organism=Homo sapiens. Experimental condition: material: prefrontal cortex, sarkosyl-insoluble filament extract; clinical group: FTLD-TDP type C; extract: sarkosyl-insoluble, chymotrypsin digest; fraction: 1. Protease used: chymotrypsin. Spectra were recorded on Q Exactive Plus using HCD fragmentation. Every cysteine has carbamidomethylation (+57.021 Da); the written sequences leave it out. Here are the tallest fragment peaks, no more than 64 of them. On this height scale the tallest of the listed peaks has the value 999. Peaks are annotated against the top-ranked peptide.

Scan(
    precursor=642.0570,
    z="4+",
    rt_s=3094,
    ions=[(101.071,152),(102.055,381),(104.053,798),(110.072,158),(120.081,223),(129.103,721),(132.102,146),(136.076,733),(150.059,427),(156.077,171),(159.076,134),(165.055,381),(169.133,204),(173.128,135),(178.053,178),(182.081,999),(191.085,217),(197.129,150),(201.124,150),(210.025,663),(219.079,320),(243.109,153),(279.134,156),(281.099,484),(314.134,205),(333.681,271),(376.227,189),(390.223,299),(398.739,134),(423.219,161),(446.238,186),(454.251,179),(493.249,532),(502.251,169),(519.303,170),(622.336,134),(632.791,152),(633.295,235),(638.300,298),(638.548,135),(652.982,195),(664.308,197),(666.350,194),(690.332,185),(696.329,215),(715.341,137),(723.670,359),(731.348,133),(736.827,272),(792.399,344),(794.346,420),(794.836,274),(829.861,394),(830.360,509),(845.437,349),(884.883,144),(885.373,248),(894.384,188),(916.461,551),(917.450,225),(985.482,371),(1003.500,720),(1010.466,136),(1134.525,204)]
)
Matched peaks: 136.076: Y immonium; 830.360: y13^2+ iso1; 794.346: y12^2+; 829.861: y13^2+; 102.055: E immonium; 792.399: y6; 390.223: b7^2+; 736.827: y11^2+; 333.681: b6^2+; 885.373: y14-17^2+; 664.308: y5; 666.350: b6; 446.238: y7^2+; 454.251: b8^2+; 519.303: b5-18; 502.251: y8-17^2+; 110.072: H immonium; 101.071: Q immonium; 132.102: y1; 884.883: y14-18^2+; 159.076: b2
Candidate: TGIKHELQAN[Deamidated]CYEEVKDRCTL
Posterior probability: 0.98
Modified residues: deamidation on N10; Elemental formula: C107H173N31O38S2; Mass error: -0.4 ppm; Intensity explained: 31%; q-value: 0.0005; Observed mass: 2564.199 Da; Order taken from the database: T1-G2, I3-E6, C11-E14, D17-T20